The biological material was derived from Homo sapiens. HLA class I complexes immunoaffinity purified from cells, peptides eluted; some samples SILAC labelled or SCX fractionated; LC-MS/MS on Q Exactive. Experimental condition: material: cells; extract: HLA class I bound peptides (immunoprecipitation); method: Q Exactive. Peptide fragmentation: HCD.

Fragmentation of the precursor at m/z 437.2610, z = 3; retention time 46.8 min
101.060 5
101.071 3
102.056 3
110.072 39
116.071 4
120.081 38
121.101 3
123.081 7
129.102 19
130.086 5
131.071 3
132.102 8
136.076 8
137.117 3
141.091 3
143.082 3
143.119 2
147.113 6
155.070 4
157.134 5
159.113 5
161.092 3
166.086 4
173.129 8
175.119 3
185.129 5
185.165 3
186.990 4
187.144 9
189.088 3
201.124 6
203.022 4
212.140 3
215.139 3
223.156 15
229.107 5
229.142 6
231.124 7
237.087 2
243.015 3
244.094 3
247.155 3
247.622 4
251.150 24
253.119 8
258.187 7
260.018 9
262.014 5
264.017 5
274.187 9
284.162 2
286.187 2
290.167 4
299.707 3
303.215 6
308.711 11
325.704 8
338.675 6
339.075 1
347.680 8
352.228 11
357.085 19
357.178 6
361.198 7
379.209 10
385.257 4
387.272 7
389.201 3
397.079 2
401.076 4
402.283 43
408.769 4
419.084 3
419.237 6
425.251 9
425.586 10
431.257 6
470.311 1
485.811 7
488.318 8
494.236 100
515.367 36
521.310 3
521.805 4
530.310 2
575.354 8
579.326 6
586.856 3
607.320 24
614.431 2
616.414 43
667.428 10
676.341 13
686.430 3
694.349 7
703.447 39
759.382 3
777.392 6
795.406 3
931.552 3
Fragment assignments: 147.113: y1 +K, 303.215: y2 +R, 402.283: y3 +V, 515.367: y4 +I, 258.187: y4++, 616.414: y5 +T, 308.711: y5++, 703.447: y6 +S, 352.228: y6++, 408.769: y7++ +L, 931.552: y8 +D, 530.310: y9++ +Q, 586.856: y10++ +L, 251.150: b2 +HL, 379.209: b3 +Q, 494.236: b4 +D, 247.622: b4++, 607.320: b5 +L, 694.349: b6 +S, 347.680: b6++, 795.406: b7 +T, 129.102: y1-H2O, 130.086: y1-NH3, 286.187: y2-NH3, 385.257: y3-NH3, 299.707: y5-H2O++, 521.310: y9-H2O++, 361.198: b3-H2O, 676.341: b6-H2O, 338.675: b6-H2O++, 777.392: b7-H2O, 389.201: b7-H2O++, 223.156: a2, 579.326: a5, 431.257: precursor-H2O+++, 161.092: int. ST-CO, 173.129: int. LS-CO, 187.144: int. TI-CO, 189.088: int. ST, 201.124: int. LS, 215.139: int. TI, 244.094: int. QD, 357.178: int. LQD, 470.311: int. TIVR, 101.071: imm Q, 110.072: imm H
First choice: HLQDLSTIVRK (high)
Modifications: none | Monoisotopic mass: 1308.7514 Da | Mass error: +7.5 ppm | Cleavages seen: 10 of 10 | Source protein: Collagen alpha-1(XV) chain (COL15A1, P39059) | Location: 1257-1267 | Taxon: Homo sapiens | Residues whose order the peaks leave open: none